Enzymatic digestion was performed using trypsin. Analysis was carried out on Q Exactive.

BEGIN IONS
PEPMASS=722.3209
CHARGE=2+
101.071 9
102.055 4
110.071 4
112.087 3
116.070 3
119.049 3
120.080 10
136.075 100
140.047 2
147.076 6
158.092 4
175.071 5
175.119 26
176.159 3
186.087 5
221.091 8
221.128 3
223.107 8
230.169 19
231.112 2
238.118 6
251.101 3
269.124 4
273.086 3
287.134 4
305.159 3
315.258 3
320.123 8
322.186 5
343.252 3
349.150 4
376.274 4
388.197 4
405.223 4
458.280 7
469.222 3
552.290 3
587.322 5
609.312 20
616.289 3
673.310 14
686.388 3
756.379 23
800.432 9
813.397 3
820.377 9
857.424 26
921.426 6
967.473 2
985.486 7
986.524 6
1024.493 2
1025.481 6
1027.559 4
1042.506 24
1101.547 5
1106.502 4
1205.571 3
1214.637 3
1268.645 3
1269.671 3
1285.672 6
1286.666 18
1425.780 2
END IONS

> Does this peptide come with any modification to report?
Yes, as follows: oxidation on M10.

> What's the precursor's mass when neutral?
Evaluating 2 × (m/z − 1.00728) gives 1442.627 Da.

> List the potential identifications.
  SSYGQTFGFM(+15.99)FR (almost certain)

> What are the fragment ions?
101.071 is imm Q | 112.087 is imm R-NH3 | 120.080 is imm F | 136.075 is imm Y | 147.076 is a2 | 158.092 is y1-NH3 | 175.071 is b2 | 175.119 is y1 | 269.124 is GQT-H2O internal | 287.134 is GQT internal | 305.159 is y2-NH3 | 320.123 is b3-H2O | 322.186 is y2 | 349.150 is YGQ internal | 405.223 is y3-CH4SO | 469.222 is y3 | 552.290 is y4-CH4SO | 609.312 is y5-CH4SO | 616.289 is y4 | 673.310 is y5 | 756.379 is y6-CH4SO | 820.377 is y6 | 857.424 is y7-CH4SO | 921.426 is y7 | 985.486 is y8-CH4SO | 1042.506 is y9-CH4SO | 1106.502 is y9 | 1205.571 is y10-CH4SO

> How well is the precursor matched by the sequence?
A theoretical m/z of 722.3217 puts the error at -1.1 ppm.

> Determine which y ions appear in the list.
y1, y2, y3, y4, y5, y6, y7 and y9.

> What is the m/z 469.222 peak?
m/z 469.222 is labelled y3, which refers to the last 3 residues (MFR), charge 1+.

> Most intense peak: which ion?
m/z 136.075 corresponds to imm Y, i.e. the immonium ion of tyrosine.